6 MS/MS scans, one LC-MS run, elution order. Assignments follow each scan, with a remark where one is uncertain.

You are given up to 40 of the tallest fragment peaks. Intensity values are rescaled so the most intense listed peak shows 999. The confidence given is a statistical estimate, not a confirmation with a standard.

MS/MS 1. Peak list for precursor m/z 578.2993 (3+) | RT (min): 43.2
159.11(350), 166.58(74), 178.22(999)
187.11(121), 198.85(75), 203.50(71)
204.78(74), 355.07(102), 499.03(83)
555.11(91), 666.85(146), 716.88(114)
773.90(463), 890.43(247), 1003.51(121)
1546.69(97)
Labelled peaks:
773.90  y13(2+)
159.11  a2
890.43  y8
666.85  y11(2+)
1003.51  y9
187.11  b2
Putative peptide: SVDVSK[GG]LGASEKNER
Probability: 90%
Next best: none

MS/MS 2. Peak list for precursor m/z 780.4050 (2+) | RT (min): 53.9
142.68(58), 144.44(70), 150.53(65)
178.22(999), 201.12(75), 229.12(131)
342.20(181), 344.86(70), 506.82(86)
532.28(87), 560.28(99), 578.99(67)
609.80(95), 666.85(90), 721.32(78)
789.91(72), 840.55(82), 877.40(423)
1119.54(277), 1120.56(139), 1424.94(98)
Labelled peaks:
877.40  y9
1119.54  y10
342.20  b3
229.12  b2
609.80  y11(2+)
201.12  a2
Putative peptide: DILVK[GG]GVDESGASR
Probability: 90%
Next best: none

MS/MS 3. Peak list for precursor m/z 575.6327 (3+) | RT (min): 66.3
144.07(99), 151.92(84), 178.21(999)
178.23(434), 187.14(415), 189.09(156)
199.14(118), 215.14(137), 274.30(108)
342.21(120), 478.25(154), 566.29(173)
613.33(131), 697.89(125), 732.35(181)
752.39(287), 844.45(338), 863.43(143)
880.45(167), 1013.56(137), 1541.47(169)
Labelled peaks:
752.39  y7
732.35  b6
566.29  y5
880.45  y8
189.09  a2
478.25  b8-18(2+)
863.43  y8-17
Putative peptide: DTSSK[GG]VIQSVANYAK
Probability: 90%
Next best: none

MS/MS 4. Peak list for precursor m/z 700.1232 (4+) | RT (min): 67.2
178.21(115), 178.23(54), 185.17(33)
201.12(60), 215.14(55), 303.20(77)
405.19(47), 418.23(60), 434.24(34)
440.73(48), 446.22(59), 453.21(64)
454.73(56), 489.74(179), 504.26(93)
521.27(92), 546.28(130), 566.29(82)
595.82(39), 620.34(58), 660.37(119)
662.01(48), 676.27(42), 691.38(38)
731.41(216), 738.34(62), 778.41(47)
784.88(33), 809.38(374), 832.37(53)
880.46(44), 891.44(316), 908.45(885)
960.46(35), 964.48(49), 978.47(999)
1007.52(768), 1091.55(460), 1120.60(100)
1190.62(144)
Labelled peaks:
908.45  y18-17(2+)
521.27  y5
620.34  y6
215.14  a2
964.48  y10
778.41  y8
595.82  y12(2+)
691.38  y7
434.24  y4
Putative peptide: EILAGK[GG]PAAQKSPSDLLDASAVSATSR
Probability: 55%
Next best: EILAGKPAAQK[GG]SPSDLLDASAVSATSR (35%)
The peaks do not settle the modification site.

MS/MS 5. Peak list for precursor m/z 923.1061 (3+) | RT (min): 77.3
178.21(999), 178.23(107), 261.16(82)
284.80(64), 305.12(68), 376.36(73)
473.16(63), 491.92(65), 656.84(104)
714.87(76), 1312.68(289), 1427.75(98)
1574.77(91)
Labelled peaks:
1312.68  y10
656.84  y10(2+)
1574.77  y12
261.16  y2
Putative peptide: QSTQVMAASMSAFDPLK[GG]NQDEINK
Probability: 55%
Next best: none

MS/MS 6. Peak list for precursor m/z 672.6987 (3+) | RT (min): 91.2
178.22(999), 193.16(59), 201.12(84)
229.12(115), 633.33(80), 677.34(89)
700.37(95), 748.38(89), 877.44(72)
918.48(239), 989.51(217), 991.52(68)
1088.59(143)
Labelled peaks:
918.48  y8
989.51  y9
1088.59  y10
229.12  b2
748.38  y6
677.34  y5
201.12  a2
Putative peptide: LDLSVTEAVVAGIAK[GG]AC[Carbamidomethyl]GK
Probability: 90%
Next best: none

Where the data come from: The sample analysed here came from Homo sapiens. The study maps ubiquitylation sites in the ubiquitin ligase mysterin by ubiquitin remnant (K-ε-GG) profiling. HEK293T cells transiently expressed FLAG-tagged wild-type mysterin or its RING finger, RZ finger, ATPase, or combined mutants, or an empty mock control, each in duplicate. Sample conditions: strain: HEK293T; material: cells; extract: K-ε-GG ubiquitin remnant peptide enrichment. Protease: trypsin. Mass spectrometer Orbitrap Fusion Lumos, fragmentation HCD.